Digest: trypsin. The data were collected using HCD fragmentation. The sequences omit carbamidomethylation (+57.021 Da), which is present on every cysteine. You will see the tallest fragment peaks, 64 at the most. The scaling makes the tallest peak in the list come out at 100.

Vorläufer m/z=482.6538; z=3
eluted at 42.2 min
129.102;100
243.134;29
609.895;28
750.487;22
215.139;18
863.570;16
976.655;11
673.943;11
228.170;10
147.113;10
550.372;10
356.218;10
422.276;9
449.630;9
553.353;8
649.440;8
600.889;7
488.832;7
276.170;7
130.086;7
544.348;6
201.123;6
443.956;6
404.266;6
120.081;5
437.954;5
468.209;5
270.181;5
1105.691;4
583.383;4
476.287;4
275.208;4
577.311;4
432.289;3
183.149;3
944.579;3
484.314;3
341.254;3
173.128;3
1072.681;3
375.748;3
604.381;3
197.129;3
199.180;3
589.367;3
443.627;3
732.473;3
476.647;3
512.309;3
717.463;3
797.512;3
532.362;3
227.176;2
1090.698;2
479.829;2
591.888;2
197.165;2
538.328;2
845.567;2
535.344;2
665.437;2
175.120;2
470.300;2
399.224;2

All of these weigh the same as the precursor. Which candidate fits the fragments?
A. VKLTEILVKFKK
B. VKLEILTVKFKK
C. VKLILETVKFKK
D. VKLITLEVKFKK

B fits best. Match counts for b and y ions: 12 for A, 20 for B, 14 for C and 12 for D.

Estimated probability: 0.99
Interpreted peaks: 147.113 is y1+; 275.208 is y2+; 422.276 is y3+; 550.372 is y4+; 649.440 is y5+; 750.487 is y6+; 375.748 is y6++; 863.570 is y7+; 432.289 is y7++; 976.655 is y8+; 488.832 is y8++; 1105.691 is y9+; 553.353 is y9++; 609.895 is y10++; 673.943 is y11++; 449.630 is y11+++; 228.170 is b2+; 341.254 is b3+; 470.300 is b4+; 583.383 is b5+; 797.512 is b7+; 129.102 is y1-H2O+; 130.086 is y1-NH3+; 404.266 is y3-H2O+; 532.362 is y4-H2O+; 732.473 is y6-H2O+; 845.567 is y7-H2O+; 479.829 is y8-H2O++; 544.348 is y9-H2O++; 600.889 is y10-H2O++; 476.647 is prec-H2O+++; 173.128 is int. TV-CO; 197.129 is int. LT-H2O; 199.180 is int. IL-CO; 201.123 is int. TV; 215.139 is int. LT; 227.176 is int. IL; 243.134 is int. LE; 276.170 is int. KF; 356.218 is int. LEI; 476.287 is int. TVKF; 484.314 is int. KLEI; 120.081 is imm F